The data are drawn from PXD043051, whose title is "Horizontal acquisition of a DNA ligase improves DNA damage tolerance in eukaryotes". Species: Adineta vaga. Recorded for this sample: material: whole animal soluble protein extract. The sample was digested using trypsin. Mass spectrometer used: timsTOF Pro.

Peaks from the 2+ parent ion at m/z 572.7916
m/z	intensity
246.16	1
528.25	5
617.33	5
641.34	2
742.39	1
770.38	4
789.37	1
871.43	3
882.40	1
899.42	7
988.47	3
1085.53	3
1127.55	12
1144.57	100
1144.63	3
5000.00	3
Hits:
  RAQGDLEEAR - 99%
Formula: C45H77N17O18; Theoretical neutral mass: 1143.5632 Da; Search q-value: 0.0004
Assignments: 1144.57 [precursor], 899.42 [b(8)], 528.25 [b(5)], 617.33 [y(5)], 770.38 [b(7)], 988.47 [y(9)], 871.43 [a(8)], 641.34 [b(6)], 246.16 [y(2)], 882.40 [b(8)-NH3], 742.39 [a(7)], 789.37 [y(7)]